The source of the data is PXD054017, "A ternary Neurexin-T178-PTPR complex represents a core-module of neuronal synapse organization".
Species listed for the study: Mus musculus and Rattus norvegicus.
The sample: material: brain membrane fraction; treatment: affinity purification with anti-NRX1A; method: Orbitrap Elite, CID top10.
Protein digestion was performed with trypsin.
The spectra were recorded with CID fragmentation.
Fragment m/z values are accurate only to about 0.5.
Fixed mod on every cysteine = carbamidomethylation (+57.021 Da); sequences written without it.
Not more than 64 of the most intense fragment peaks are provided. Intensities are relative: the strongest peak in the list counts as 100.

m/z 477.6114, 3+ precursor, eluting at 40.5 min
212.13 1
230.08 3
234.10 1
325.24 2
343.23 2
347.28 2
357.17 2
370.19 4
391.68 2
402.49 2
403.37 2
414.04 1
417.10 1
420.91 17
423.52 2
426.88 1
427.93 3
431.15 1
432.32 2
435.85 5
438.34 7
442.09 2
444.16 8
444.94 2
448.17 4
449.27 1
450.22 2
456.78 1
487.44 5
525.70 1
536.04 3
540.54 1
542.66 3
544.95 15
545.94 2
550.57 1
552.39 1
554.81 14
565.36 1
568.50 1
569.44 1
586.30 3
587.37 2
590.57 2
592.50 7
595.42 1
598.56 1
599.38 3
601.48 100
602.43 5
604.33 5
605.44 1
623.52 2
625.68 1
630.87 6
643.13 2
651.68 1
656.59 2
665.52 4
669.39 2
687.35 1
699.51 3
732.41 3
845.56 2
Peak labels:
  347.28 y3
  604.33 y5
  732.41 y6
  487.44 y8²⁺
  544.95 y9²⁺
  601.48 y10²⁺
  665.52 y11²⁺
  444.16 y11³⁺
  343.23 b3
  699.51 b6
  599.38 b10²⁺
  605.44 y5 iso1
Top hit: TKIDQLKQELSK (0.99)
Error: -1.2 ppm
Share of listed intensity explained: 52%
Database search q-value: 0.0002
Measured neutral mass: 1429.812 Da
Order not shown by the fragments: Q5-L6, Q8-E9, S11-K12